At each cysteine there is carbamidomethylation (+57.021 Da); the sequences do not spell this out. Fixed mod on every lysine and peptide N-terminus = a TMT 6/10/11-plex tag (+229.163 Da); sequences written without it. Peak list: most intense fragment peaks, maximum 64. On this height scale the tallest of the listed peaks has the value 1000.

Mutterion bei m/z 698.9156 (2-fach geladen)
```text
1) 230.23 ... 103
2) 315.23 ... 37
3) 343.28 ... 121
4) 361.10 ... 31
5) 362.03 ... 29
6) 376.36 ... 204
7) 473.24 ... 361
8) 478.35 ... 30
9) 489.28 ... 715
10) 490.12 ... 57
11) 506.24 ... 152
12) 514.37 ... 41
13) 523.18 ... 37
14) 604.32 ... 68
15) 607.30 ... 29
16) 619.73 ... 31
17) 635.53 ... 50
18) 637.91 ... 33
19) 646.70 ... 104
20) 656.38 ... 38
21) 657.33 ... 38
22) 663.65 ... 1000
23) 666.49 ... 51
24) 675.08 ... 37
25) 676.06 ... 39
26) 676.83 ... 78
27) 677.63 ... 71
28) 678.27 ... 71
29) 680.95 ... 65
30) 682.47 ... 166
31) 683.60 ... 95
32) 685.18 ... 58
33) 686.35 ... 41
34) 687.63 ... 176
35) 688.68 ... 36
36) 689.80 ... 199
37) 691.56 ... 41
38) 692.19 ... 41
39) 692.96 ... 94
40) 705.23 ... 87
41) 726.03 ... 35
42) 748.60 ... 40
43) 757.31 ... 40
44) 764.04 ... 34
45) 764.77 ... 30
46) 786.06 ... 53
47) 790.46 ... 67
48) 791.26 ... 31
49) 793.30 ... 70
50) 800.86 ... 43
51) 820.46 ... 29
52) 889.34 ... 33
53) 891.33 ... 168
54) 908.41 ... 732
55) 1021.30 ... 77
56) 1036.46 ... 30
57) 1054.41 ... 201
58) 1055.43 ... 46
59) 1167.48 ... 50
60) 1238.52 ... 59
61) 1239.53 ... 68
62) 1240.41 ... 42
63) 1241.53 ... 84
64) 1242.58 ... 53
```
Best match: LYWTDIK
Confidence: firm, 99%
Also possible: none
Mods: only the fixed ones
Molecular formula: C62[13C]8H107N11[15N]2O16
Matched intensity: 43%
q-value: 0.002
Species: Mus musculus
Residues the ladder does not order: none
Explained peaks: 315.23 [a1], 343.28 [b1], 376.36 [y1], 478.35 [a2], 489.28 [y2], 490.12 [y2 isotope], 506.24 [b2], 604.32 [y3], 689.80 [precursor-H2O++], 692.19 [b3], 705.23 [y4], 793.30 [b4], 891.33 [y5], 908.41 [b5], 1036.46 [y6-H2O], 1054.41 [y6], 1055.43 [y6 isotope]

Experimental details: The sample was obtained from Mus musculus. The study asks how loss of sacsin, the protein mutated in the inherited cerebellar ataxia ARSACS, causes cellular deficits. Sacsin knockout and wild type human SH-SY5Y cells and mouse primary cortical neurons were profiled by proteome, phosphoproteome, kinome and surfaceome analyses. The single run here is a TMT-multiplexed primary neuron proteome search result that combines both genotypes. Proteolytic enzyme: trypsin. Fragmentation mode: CID. Fragment tolerance: 0.5 m/z.